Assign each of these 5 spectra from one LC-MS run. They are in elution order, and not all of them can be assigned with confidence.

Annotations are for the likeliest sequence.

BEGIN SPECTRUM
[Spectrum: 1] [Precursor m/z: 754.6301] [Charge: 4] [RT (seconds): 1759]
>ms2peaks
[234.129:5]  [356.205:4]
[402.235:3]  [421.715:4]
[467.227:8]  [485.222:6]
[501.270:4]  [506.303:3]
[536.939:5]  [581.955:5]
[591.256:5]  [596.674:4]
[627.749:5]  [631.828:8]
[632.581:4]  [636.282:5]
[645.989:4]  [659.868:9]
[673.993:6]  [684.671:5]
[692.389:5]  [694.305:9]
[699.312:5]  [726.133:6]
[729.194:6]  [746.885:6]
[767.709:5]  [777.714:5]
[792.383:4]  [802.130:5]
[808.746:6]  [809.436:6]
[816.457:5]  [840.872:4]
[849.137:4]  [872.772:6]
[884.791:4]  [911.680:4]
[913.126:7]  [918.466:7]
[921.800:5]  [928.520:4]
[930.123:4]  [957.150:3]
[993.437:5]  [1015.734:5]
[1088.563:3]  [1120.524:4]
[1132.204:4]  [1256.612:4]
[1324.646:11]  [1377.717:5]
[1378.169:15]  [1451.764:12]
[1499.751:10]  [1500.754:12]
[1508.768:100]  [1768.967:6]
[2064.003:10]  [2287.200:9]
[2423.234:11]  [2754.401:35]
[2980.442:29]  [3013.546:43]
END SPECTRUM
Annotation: no ion series assigned
First choice: none found

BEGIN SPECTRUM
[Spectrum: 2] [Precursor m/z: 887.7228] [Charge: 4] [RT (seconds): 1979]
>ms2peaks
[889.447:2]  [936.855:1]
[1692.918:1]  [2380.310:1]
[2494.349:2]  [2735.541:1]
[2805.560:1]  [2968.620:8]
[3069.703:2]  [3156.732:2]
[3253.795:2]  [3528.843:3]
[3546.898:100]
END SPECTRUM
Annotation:
2380.310	y22
3069.703	y28
3156.732	y29 +S
1692.918	y31^2 +EV
First choice: YEVSVYALKDTLTSRPAQGVVTTLEN[+0.9840]VSPPRR, tentative; alternatively YEVSVYALKDTLTSRPAQ[+0.9840]GVVTTLENVSPPRR, speculative
Positional isomers that this scan does not fully resolve.

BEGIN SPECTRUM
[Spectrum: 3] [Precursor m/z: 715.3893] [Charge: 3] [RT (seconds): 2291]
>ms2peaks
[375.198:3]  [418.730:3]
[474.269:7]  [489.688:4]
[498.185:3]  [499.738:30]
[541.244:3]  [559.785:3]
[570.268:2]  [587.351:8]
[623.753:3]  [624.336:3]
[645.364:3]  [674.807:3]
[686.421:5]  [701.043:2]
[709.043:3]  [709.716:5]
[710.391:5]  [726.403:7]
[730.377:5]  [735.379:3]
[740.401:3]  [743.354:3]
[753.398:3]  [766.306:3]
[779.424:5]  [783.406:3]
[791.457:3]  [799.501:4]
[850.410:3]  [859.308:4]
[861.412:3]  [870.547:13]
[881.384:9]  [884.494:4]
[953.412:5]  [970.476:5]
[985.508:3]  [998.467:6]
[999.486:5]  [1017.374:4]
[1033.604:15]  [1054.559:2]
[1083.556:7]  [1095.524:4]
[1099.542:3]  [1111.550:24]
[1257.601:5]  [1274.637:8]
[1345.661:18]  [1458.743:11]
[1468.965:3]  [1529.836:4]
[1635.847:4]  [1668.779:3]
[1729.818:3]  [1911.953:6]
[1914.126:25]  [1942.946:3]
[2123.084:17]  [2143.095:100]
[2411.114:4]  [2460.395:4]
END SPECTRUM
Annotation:
375.198	y3 +NNK
474.269	y4 +V
587.351	y5 +L
686.421	y6 +V
799.501	y7 +L
870.547	y8 +A
1033.604	y9 +Y
791.457	y14^2
861.412	b7
998.467	b8 +H
499.738	b8^2
1111.550	b9 +L
1274.637	b10 +Y
1345.661	b11 +A
1458.743	b12 +L
1257.601	b10-NH3
970.476	a8
1083.556	a9
709.716	precursor-NH3^3
First choice: [+57.0215]-DDFKGLQHLYALVLVNNK, tentative; alternatively DDFK[+57.0215]GLQHLYALVLVNNK, speculative; alternatively DD[+57.0215]FKGLQHLYALVLVNNK, speculative; alternatively D[+57.0215]DFKGLQHLYALVLVNNK, speculative
Positional isomers that this scan does not fully resolve.

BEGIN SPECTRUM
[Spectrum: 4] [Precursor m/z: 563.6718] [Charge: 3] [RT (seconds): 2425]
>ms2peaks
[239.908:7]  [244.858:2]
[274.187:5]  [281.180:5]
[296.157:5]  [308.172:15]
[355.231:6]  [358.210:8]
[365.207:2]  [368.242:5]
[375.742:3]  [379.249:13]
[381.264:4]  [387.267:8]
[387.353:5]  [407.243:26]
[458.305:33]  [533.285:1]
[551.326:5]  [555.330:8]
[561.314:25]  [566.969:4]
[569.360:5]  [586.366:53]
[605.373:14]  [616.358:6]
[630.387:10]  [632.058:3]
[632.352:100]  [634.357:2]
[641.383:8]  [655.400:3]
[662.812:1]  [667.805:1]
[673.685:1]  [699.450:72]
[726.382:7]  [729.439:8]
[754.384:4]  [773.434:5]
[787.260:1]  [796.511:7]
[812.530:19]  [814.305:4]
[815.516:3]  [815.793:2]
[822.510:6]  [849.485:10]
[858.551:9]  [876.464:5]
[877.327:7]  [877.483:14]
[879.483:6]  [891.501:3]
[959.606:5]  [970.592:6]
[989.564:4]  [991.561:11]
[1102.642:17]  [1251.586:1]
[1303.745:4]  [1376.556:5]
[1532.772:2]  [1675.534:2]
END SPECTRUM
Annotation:
877.483	y10
586.366	b5
699.450	b6 +L
812.530	b7 +L
970.592	b9 +SA
First choice: VM[+15.9949]LLLLLSALAGLFGAA, tentative

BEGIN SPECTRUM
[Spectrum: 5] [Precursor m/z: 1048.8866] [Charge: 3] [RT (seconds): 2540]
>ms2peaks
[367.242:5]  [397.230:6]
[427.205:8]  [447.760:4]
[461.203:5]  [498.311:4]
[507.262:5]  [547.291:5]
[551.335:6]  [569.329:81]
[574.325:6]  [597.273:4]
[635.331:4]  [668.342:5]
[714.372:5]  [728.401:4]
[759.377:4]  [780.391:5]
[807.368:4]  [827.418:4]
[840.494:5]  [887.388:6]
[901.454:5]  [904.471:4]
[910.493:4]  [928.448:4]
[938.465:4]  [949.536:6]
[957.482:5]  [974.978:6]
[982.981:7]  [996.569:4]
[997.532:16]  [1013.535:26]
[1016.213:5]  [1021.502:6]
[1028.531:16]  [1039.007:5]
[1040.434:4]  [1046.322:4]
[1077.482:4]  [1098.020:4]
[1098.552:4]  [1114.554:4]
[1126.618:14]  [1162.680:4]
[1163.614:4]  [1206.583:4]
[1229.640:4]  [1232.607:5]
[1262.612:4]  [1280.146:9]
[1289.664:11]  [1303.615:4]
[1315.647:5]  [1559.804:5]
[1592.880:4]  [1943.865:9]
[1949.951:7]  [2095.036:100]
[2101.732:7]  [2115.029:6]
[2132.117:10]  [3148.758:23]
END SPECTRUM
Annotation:
569.329	y5
1013.535	y9
1126.618	y10 +I
714.372	b15^2
949.536	y9-CH4SO
1315.647	y25-NH3^2
910.493	b9-NH3
901.454	b18-NH3^2
1280.146	b25-NH3^2
First choice: AVLTIDEKGTEAAGAMFLEAIPM[+15.9949]SIPPEVK, speculative; alternatively AVLTIDEKGTEAAGAMFLEAIP[+15.9949]MSIPPEVK, speculative
Positional isomers that this scan does not fully resolve.

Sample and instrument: Taxonomy: Homo sapiens. Leaflet tissue homogenised in T-PER with protease inhibitors, acetone precipitation, urea, DTT/iodoacetamide, trypsin digestion, C18 ZipTip desalting; nanoUHPLC C18 (Bruker Fifteen column), timsTOF Pro DDA-PASEF, positive mode. Peptides were generated by digestion with trypsin.